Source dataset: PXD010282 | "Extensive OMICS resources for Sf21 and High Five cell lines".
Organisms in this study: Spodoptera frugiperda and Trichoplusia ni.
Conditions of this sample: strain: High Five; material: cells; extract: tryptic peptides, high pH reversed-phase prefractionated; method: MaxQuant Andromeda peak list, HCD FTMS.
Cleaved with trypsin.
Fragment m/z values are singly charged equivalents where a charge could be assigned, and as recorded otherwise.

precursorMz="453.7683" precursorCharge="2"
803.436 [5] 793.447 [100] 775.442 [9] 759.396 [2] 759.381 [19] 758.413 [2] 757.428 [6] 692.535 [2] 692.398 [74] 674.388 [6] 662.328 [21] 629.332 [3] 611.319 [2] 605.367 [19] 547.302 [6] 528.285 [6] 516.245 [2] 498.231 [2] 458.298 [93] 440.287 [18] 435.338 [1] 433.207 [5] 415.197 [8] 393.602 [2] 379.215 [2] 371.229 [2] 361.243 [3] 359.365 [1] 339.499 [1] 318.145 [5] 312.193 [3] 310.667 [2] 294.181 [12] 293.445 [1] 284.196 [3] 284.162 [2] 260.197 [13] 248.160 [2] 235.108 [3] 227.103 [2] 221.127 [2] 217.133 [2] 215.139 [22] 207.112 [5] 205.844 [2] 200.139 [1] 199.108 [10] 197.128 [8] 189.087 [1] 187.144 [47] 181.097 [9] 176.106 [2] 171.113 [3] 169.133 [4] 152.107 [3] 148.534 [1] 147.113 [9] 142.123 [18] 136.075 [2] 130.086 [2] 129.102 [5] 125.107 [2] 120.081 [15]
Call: ITSFPTIK
Confidence: near certain
Next best: none
PTMs: none | Chemical formula: C43H71N9O12 | Precursor error: -0.2 ppm | Bond coverage: 7 of 7 | Precursor neutral mass: 905.522 Da
Fragment assignments: 793.45 is y7, 458.30 is y4, 692.40 is y6, 187.14 is a2, 215.14 is b2, 605.37 is y5, 440.29 is y4-H2O, 120.08 is immonium F, 260.20 is y2, 294.18 is y5-H2O++, 199.11 is int. PT, 147.11 is y1, 181.10 is int. PT-H2O, 775.44 is y7-H2O, 197.13 is b2-H2O, 528.29 is b5-H2O, 674.39 is y6-H2O, 207.11 is int. SF-CO, 129.10 is y1-H2O, 433.21 is int. TSFP, 629.33 is b6-H2O, 312.19 is int. PTI, 361.24 is y3, 171.11 is int. PT-CO, 235.11 is int. SF, 284.16 is b3-H2O, 130.09 is y1-NH3, 189.09 is int. TS